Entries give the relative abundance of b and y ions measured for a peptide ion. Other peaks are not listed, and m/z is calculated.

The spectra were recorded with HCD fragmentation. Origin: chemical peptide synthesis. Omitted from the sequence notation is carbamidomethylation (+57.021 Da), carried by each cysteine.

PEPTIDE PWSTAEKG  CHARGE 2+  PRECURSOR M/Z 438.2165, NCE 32
BEGIN PEAKS
204.13   63 "y2"
284.14   61 "b2"
333.18   14 "y3"
371.17   15 "b3"
404.21   20 "y4"
472.22   5 "b4"
505.26   19 "y5"
543.26   7 "b5"
592.29   100 "y6"
778.37   73 "y7"
END PEAKS

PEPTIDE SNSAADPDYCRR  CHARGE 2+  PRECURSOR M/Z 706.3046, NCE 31
BEGIN PEAKS
175.12   3 "y1"
202.08   2 "b2"
289.11   2 "b3"
360.15   1 "b4"
431.19   1 "b5"
433.70   100 "y6^2+"
546.22   4 "b6"
605.77   1 "y10^2+"
654.31   5 "y4"
866.39   6 "y6"
END PEAKS

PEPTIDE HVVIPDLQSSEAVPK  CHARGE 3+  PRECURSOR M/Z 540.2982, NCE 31
BEGIN PEAKS
147.11   6 "y1"
237.13   26 "b2"
244.17   82 "y2"
273.67   4 "b5^2+"
331.19   2 "b6^2+"
336.20   26 "b3"
343.23   6 "y3"
359.19   2 "y7^2+"
387.73   7 "b7^2+"
414.27   6 "y4"
423.22   2 "y8^2+"
449.29   78 "b4"
451.76   3 "b8^2+"
495.27   4 "b9^2+"
543.31   6 "y5"
585.80   3 "y11^2+"
630.35   16 "y6"
661.37   100 "b6"
717.38   55 "y7"
774.45   20 "b7"
845.44   15 "y8"
902.51   3 "b8"
958.52   1 "y9"
1276.65   2 "b12"
END PEAKS

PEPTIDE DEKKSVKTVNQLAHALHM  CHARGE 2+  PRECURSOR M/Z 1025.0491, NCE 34
BEGIN PEAKS
245.08   5 "b2"
287.12   100 "y2"
373.17   7 "b3"
400.20   27 "y3"
471.24   25 "y4"
501.27   22 "b4"
588.30   26 "b5"
608.30   30 "y5"
679.33   20 "y6"
687.37   28 "b6"
774.92   4 "y14^2+"
789.93   19 "b14^2+"
792.42   8 "y7"
815.46   13 "b7"
825.45   40 "b15^2+"
838.97   12 "y15^2+"
881.99   35 "b16^2+"
903.01   17 "y16^2+"
916.51   6 "b8"
920.48   10 "y8"
950.52   41 "b17^2+"
967.54   22 "y17^2+"
1034.52   22 "y9"
1129.62   7 "b10"
1133.59   11 "y10"
1234.64   28 "y11"
1362.73   25 "y12"
1441.80   7 "b13"
1461.80   5 "y13"
1548.83   7 "y14"
END PEAKS

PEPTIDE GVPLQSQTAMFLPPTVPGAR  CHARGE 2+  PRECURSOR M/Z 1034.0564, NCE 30
BEGIN PEAKS
175.12   4 "y1"
254.15   1 "b3"
400.23   27 "y4"
495.29   1 "b5"
499.30   3 "y5"
582.32   1 "b6"
697.40   8 "y7"
710.38   1 "b7"
794.45   100 "y8"
907.54   17 "y9"
956.01   4 "y18^2+"
1013.51   3 "b10"
1054.60   20 "y10"
1160.58   1 "b11"
1185.64   18 "y11"
1256.68   15 "y12"
1273.66   2 "b12"
1357.73   14 "y13"
1485.79   5 "y14"
1572.82   12 "y15"
1700.88   2 "y16"
END PEAKS

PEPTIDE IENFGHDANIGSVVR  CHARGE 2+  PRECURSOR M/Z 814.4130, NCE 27
BEGIN PEAKS
175.12   17 "y1"
243.13   16 "b2"
274.19   6 "y2"
357.18   27 "b3"
373.26   4 "y3"
460.29   5 "y4"
504.25   7 "b4"
517.31   27 "y5"
534.28   25 "y10^2+"
561.27   5 "b5"
562.79   19 "y11^2+"
630.39   9 "y6"
636.33   35 "y12^2+"
693.35   100 "y13^2+"
698.33   21 "b6"
744.44   17 "y7"
757.87   34 "y14^2+"
813.35   18 "b7"
815.47   31 "y8"
884.39   8 "b8"
930.50   46 "y9"
998.43   6 "b9"
1067.56   27 "y10"
1111.52   8 "b10"
1124.58   42 "y11"
1168.54   2 "b11"
1255.57   2 "b12"
1271.65   10 "y12"
1354.64   2 "b13"
1385.69   7 "y13"
1453.71   4 "b14"
END PEAKS

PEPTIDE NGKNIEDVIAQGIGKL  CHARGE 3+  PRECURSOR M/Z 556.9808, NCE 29
BEGIN PEAKS
132.10   41 "y1"
260.20   15 "y2"
308.19   6 "y6^2+"
317.22   29 "y3"
343.71   6 "y7^2+"
386.19   29 "b7^2+"
400.26   6 "y8^2+"
430.30   9 "y4"
435.72   24 "b8^2+"
487.32   44 "y5"
492.26   6 "b9^2+"
527.29   9 "b5"
527.78   6 "b10^2+"
571.82   6 "y11^2+"
591.81   6 "b11^2+"
615.38   21 "y6"
620.32   9 "b12^2+"
656.34   6 "b6"
685.39   29 "y13^2+"
686.42   100 "y7"
771.36   68 "b7"
777.95   82 "y15^2+"
799.50   38 "y8"
870.43   71 "b8"
983.52   9 "b9"
1013.60   9 "y10"
1054.55   6 "b10"
END PEAKS

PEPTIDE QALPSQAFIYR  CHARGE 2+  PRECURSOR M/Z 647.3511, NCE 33
BEGIN PEAKS
175.12   6 "y1"
200.10   23 "b2"
313.19   24 "b3"
338.18   4 "y2"
451.27   4 "y3"
491.26   14 "y8^2+"
547.80   2 "y9^2+"
598.33   7 "y4"
669.37   11 "y5"
797.43   9 "y6"
884.46   17 "y7"
981.52   100 "y8"
1094.60   13 "y9"
1165.64   2 "y10"
END PEAKS

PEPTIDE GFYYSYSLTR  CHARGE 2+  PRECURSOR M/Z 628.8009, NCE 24
BEGIN PEAKS
175.12   4 "y1"
205.10   23 "b2"
276.17   8 "y2"
368.16   47 "b3"
389.25   8 "y3"
445.22   2 "y7^2+"
476.28   29 "y4"
526.76   21 "y8^2+"
531.22   5 "b4"
618.26   6 "b5"
639.35   46 "y5"
726.38   100 "y6"
781.32   1 "b6"
889.44   86 "y7"
1052.50   39 "y8"
END PEAKS

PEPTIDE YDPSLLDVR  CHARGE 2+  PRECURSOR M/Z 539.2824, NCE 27
BEGIN PEAKS
274.19   21 "y2"
279.10   13 "b2"
389.21   3 "y3"
400.24   100 "y7^2+"
457.75   2 "y8^2+"
502.30   6 "y4"
615.38   6 "y5"
702.41   8 "y6"
799.47   23 "y7"
914.49   2 "y8"
END PEAKS

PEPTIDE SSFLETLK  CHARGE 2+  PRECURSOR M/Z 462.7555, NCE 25
BEGIN PEAKS
147.11   5 "y1"
175.07   35 "b2"
260.20   3 "y2"
322.14   6 "b3"
361.24   9 "y3"
375.72   25 "y6^2+"
419.24   5 "y7^2+"
435.22   1 "b4"
490.29   29 "y4"
603.37   62 "y5"
750.44   100 "y6"
837.47   14 "y7"
END PEAKS

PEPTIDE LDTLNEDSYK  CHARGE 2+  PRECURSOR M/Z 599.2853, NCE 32
BEGIN PEAKS
229.12   45 "b2"
310.18   10 "y2"
330.17   28 "b3"
397.21   18 "y3"
512.24   17 "y4"
641.28   20 "y5"
755.32   100 "y6"
868.40   36 "y7"
969.45   73 "y8"
1084.48   36 "y9"
END PEAKS